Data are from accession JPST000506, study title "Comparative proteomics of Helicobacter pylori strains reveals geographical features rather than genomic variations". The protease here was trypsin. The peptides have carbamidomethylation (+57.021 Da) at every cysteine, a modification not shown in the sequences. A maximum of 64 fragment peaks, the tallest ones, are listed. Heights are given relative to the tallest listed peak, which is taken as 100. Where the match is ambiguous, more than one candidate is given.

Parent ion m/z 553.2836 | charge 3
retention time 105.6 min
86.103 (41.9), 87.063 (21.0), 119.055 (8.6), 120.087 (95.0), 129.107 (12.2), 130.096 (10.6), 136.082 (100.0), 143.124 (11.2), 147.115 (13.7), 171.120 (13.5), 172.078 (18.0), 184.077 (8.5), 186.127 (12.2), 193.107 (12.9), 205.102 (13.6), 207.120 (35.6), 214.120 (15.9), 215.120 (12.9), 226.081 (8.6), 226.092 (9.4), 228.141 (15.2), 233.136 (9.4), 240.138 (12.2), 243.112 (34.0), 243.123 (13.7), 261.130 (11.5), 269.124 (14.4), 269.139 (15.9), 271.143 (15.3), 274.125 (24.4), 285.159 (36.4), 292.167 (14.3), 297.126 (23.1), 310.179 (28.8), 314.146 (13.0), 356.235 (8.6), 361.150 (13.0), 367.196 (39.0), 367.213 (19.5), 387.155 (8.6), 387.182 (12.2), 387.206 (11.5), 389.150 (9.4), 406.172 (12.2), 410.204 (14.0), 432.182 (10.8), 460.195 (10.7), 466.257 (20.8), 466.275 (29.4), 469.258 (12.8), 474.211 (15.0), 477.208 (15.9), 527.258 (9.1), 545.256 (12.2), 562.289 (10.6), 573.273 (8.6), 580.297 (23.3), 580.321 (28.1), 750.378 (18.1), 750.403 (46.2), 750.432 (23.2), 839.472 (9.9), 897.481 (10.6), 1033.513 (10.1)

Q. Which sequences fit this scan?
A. YANGALNGFGLNVGYK, secure

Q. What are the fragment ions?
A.
750.40: y(7)
367.20: y(3)
285.16: int(LNG)
207.12: a(2)
243.11: int(ANG)
466.28: y(4)
310.18: y(2)
580.30: y(5)
477.21: b(5)
271.14: int(NVG)
292.17: y(2)-H2O
147.12: y(1)
314.15: int(ANGA)
469.26: y(9)-NH3(2+)
406.17: b(4)
460.20: b(5)-NH3
897.48: y(8)
389.15: b(4)-NH3
573.27: b(6)-NH3

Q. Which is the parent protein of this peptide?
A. Outer membrane protein (B0X41_04020, A0A2A6WMQ7, Helicobacter pylori), residues 80 to 95 (other genes whose proteins hold it: 11).

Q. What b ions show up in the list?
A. b4 and b5.

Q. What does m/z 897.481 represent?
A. At m/z 897.481: y(8), corresponding to the last 8 residues (FGLNVGYK), charge 1+.